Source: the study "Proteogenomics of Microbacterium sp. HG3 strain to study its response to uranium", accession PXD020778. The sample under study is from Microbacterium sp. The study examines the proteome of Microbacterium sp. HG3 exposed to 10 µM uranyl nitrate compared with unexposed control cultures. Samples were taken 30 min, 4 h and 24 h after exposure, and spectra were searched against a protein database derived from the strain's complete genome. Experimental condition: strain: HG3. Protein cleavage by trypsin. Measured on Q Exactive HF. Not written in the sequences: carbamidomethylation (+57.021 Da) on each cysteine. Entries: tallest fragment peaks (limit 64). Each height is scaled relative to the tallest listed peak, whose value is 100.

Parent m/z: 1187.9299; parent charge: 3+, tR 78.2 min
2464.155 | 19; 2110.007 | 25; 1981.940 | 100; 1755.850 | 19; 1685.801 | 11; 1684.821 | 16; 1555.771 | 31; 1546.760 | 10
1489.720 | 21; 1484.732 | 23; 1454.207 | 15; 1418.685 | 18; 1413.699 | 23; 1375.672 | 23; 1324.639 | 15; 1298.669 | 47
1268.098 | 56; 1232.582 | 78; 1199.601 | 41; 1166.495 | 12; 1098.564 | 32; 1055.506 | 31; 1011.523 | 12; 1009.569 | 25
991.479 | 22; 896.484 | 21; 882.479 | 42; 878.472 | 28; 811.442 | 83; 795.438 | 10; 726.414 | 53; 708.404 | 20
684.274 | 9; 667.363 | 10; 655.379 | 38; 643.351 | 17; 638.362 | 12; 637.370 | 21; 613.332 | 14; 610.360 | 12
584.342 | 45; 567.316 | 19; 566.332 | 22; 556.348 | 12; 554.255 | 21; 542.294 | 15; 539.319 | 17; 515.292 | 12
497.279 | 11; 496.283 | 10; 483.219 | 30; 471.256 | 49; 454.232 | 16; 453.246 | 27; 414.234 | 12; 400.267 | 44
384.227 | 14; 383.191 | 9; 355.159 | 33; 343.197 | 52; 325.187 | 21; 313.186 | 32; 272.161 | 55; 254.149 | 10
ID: SALAQIAASTIAPAADGAPEAEAADVTSEAPAGADRPK
Reliability: 99%
Modified residues: none; Elemental formula: C150H245N43O57; Matched intensity: 87%; Cleavages seen: 25 of 37; Measured neutral mass: 3560.768 Da
Assignments: 400.267 (y3 +RPK); 515.292 (y4 +D); 643.351 (y6 +GA); 811.442 (y8 +PA); 882.479 (y9 +A); 1011.523 (y10 +E); 1098.564 (y11 +S); 1199.601 (y12 +T); 1298.669 (y13 +V); 1413.699 (y14 +D); 1484.732 (y15 +A); 1555.771 (y16 +A); 1684.821 (y17 +E); 1755.850 (y18 +A); 1981.940 (y20 +PE); 991.479 (y20^2); 2110.007 (y22 +GA); 1055.506 (y22^2); 2464.155 (y26); 1232.582 (y26^2); 1268.098 (y27^2 +A); 1324.639 (y28^2 +I); 1418.685 (y30^2 +ST); 1454.207 (y31^2 +A); 1489.720 (y32^2 +A); 272.161 (b3 +SAL); 343.197 (b4 +A); 471.256 (b5 +Q); 584.342 (b6 +I); 655.379 (b7 +A); 726.414 (b8 +A); 497.279 (y4-H2O); 254.149 (b3-H2O); 325.187 (b4-H2O); 453.246 (b5-H2O); 454.232 (b5-NH3); 566.332 (b6-H2O); 567.316 (b6-NH3); 637.370 (b7-H2O); 708.404 (b8-H2O); 795.438 (b9-H2O); 896.484 (b10-H2O); 1009.569 (b11-H2O); 556.348 (a6); 313.186 (internal-LAQ); 355.159 (internal-PAAD); 384.227 (internal-ALAQ); 483.219 (internal-PAADGA)